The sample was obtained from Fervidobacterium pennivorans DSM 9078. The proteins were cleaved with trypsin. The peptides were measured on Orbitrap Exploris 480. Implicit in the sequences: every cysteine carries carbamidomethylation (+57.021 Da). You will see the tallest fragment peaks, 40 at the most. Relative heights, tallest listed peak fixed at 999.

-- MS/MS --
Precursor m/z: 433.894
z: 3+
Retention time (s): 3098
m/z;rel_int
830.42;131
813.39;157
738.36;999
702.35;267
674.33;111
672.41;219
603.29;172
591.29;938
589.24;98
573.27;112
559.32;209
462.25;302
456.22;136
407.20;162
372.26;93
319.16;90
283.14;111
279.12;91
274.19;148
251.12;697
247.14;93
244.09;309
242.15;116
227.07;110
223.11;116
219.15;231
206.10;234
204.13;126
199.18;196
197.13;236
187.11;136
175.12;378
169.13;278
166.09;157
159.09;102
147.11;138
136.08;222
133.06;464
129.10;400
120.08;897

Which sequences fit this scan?
DQIIQVFHDGK, probability 99%

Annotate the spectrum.
147.11 (y1 +K), 204.13 (y2 +G), 319.16 (y3 +D), 456.22 (y4 +H), 603.29 (y5 +F), 830.42 (y7 +QV), 244.09 (b2 +DQ), 129.10 (y1-H2O), 187.11 (y2-NH3), 813.39 (y7-NH3), 407.20 (y7-NH3++), 227.07 (b2-NH3), 120.08 (imm. F)